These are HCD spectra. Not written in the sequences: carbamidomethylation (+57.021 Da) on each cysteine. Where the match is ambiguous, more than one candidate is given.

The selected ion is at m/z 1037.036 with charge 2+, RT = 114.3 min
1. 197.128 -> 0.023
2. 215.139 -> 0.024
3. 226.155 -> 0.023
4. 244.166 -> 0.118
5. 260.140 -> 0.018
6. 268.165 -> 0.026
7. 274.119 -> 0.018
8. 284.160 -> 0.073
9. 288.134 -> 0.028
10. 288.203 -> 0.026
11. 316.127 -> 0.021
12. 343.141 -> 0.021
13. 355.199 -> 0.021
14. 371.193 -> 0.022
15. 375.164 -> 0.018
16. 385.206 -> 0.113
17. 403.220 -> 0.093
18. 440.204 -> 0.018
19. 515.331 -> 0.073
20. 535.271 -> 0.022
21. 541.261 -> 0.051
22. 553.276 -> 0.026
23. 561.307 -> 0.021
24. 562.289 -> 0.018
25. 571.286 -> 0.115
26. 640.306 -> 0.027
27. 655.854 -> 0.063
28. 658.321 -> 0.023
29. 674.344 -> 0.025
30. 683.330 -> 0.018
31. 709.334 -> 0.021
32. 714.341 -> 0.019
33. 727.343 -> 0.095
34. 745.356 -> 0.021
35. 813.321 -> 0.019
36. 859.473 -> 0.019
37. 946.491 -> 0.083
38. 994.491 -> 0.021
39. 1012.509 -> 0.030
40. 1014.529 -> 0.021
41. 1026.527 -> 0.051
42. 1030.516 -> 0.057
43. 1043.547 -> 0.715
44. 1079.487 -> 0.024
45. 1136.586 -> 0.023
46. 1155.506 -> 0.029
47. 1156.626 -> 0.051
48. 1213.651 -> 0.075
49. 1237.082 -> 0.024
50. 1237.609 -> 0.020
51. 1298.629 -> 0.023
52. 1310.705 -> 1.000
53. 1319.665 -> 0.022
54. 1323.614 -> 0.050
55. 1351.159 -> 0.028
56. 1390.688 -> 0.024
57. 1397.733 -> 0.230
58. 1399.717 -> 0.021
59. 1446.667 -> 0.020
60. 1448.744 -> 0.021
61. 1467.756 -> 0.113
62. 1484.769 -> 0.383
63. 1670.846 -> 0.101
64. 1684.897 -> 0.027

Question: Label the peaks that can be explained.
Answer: 1310.705: y12; 1043.547: y9; 1484.769: y14; 1397.733: y13; 571.286: b5-H2O; 1467.756: y14-NH3; 385.206: b4-H2O; 1670.846: y15; 403.220: b4; 946.491: y8; 1213.651: y11; 515.331: y4; 284.160: b3-H2O; 655.854: y12(2+); 1030.516: b10; 1156.626: y10; 1026.527: y9-NH3; 1012.509: b10-H2O; 288.134: TW internal; 288.203: y2; 268.165: PGL internal; 215.139: TL internal; 658.321: b6-H2O; 197.128: TL-H2O internal; 745.356: b7-H2O; 355.199: SPGL internal; 859.473: y7; 260.140: TW-CO internal; 274.119: WS internal; 375.164: TWS internal

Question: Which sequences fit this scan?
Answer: STLTWSSPGLPSTQDNLIR - very strong, 99%

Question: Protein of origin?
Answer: Protein transport protein Sec24B (SEC24B, O95487), residues 258 to 276.